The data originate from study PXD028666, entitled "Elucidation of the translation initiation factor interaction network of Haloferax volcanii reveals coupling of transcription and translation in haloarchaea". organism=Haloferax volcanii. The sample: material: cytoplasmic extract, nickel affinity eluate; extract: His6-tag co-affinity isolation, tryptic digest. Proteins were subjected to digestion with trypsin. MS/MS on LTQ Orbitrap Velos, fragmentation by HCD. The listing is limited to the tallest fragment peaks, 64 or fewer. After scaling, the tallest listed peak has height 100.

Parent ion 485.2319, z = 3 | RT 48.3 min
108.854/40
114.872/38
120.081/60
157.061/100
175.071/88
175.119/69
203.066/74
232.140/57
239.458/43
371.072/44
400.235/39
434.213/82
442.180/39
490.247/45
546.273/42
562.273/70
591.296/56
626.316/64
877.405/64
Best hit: SDAFRDTVQW(ox)GR (90%)
Monoisotopic mass: 1452.6746 Da | Precursor mass error: -0.5 ppm | Share of listed intensity explained: 56% | Bond coverage: 6 of 11
Interpreted peaks:
175.07: a2
434.21: y3
203.07: b2
562.27: y4
175.12: y1
877.41: y7
626.32: y10^2
120.08: F immonium
232.14: y2